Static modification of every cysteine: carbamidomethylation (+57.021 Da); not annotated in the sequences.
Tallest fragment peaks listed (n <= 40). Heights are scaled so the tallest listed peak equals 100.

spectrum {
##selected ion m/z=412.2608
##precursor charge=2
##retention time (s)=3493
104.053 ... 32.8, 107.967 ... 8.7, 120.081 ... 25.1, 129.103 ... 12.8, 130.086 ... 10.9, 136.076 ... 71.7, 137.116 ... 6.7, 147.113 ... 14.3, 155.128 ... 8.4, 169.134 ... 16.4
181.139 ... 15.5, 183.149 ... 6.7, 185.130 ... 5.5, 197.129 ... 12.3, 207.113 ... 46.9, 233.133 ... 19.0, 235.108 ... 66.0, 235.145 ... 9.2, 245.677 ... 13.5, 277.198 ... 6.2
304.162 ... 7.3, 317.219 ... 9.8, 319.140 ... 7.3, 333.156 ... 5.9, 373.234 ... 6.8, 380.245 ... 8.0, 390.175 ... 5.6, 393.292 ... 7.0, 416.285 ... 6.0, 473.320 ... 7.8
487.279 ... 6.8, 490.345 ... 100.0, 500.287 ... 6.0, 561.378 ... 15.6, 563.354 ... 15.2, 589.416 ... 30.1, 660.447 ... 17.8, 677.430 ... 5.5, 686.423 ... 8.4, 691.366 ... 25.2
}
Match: YAVPVLR(+6.02)
Confidence: 0.99
From protein: Protein disulfide-isomerase A5 (PDIA5, Q14554)
Protein positions: 364-370
Organism: Homo sapiens
Fragment ions:
136.076 → immonium Y
169.134 → internal VP-CO
181.139 → y1
197.129 → internal VP
207.113 → a2
235.108 → b2
245.677 → y4^2
277.198 → y2-NH3
393.292 → y3
473.320 → y4-NH3
490.345 → y4
589.416 → y5
660.447 → y6

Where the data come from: The sample analysed here came from Homo sapiens. The sample: strain: MKN-45; material: cells; health: stomach cancer; fraction: fraction 7. Proteolysis: trypsin. Acquisition details: instrument Q Exactive, fragmentation HCD.